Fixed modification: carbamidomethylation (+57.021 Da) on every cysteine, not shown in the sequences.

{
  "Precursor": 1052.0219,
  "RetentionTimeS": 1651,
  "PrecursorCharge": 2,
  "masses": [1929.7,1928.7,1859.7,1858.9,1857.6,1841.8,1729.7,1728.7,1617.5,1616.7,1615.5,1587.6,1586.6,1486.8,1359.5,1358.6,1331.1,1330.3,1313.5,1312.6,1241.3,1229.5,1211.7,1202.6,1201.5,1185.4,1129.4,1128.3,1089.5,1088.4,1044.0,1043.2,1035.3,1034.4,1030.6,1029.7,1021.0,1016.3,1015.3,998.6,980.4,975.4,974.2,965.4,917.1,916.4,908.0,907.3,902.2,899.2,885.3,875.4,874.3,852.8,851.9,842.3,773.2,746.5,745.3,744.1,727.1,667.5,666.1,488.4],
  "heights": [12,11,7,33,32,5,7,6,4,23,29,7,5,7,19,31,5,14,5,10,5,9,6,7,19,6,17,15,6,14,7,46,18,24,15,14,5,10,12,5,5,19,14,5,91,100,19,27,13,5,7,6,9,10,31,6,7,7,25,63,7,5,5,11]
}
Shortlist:
1) GVDESEREILTEQEIEAR 99%
Elemental formula: C86H143N25O36
Monoisotopic mass: 2102.0128 Da
Precursor error: +7.8 ppm
Cleavages seen: 12 of 17
Taxon: Trichococcus patagoniensis
Measured neutral mass: 2102.029 Da
Stretches of unproven order: G1-V2, S5-R7, Q13-I15
Peaks accounted for: y15++ 916.4 | y12++ or b13++ 744.1 | precursor-H2O++ 1043.2 | b16 1857.6 | y14++ 851.9 | b12 1358.6 | b14 or y13 1615.5 | y15-H2O++ 907.3 | y8 975.4 | b12 13C 1359.5 | y10 1201.5 | b10 1128.3 | y16++ 974.2 | y9 1088.4 | y11 1330.3 | b8 902.2 | b17 13C 1929.7 | b9 1015.3 | b17 1928.7 | y11-H2O 1312.6 | b11 1229.5 | y7 874.3 | b15 13C 1729.7 | y6-H2O 727.1 | y10 13C 1202.6 | a14 1587.6 | b8-NH3 885.3 | b7 773.2 | y9 13C 1089.5 | y7 13C 875.4 | b15 1728.7 | y11 13C 1331.1

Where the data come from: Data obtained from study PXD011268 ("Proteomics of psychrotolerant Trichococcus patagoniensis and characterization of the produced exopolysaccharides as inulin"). This one is from Trichococcus patagoniensis. Experimental condition: strain: DSM 18806T; material: cells; treatment: growth at 0 °C; extract: French press lysate, in-gel tryptic digest; fraction: gel slice c. Protein cleavage by trypsin. Fragmentation by CID; spectra measured on LTQ Orbitrap. The fragment scans are low resolution (about ±0.5 m/z).